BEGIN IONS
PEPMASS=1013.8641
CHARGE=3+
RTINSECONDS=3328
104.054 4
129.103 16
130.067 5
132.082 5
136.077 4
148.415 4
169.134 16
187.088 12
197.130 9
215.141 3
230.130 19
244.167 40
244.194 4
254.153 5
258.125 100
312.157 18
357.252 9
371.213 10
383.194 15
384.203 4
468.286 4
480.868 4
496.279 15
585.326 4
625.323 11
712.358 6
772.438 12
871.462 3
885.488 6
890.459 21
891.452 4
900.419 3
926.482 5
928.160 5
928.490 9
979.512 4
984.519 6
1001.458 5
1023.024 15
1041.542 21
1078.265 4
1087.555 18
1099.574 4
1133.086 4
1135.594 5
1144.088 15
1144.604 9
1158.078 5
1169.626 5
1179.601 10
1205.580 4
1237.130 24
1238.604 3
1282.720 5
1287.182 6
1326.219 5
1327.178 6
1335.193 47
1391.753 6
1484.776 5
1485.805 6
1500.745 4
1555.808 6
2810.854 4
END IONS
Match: AWLPVDALESGMTLASDLKGPDGNMLLPK - very high, 99%
Theoretical neutral mass: 3038.5457 Da | Precursor error: +8.2 ppm | Matched intensity: 78% | Backbone bonds with an ion: 17 of 28 | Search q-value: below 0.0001 | From protein: Phosphohydrolase (C3Y92_18185, A0A4P6I4X0) | Protein positions: 2-30 | Precursor neutral mass: 3038.570 Da | Order not shown by the fragments: A1-W2, P4-V5, G11-M12, T13-A15, S16-D17, P21-D22, G23-L26, P28-K29
Peak identities: 104.054 immonium M, 129.103 y1-H2O, 169.134 internal PV-CO, 197.130 internal PV, 215.141 internal TL, 230.130 a2, 244.167 y2, 258.125 b2, 312.157 internal PVD, 357.252 y3, 371.213 b3, 383.194 internal PVDA, 496.279 internal PVDAL, 585.326 y11 2+, 625.323 internal PVDALE, 772.438 y7, 885.488 y17 2+, 890.459 y26 3+, 928.160 y27 3+, 928.490 y27 3+ iso1, 979.512 y19 2+, 984.519 y9, 1023.024 y20 2+, 1041.542 y10, 1087.555 y21 2+, 1135.594 y22-NH3 2+, 1144.088 y22 2+, 1169.626 y11, 1179.601 y23 2+, 1237.130 y24 2+, 1282.720 y12, 1335.193 y26 2+, 1484.776 y14, 1555.808 b15

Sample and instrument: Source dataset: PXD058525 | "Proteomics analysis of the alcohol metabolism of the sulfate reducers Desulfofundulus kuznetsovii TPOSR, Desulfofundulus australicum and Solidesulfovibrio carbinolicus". Recorded for this sample: material: cells; genotype: wild type; treatment: electron donor: methanol; dose: 20 mM; medium: sulfate basal medium with cobalt and vitamin B12; time: mid-exponential phase. Proteolysis: trypsin. Run on Orbitrap Exploris 480, fragmented with HCD.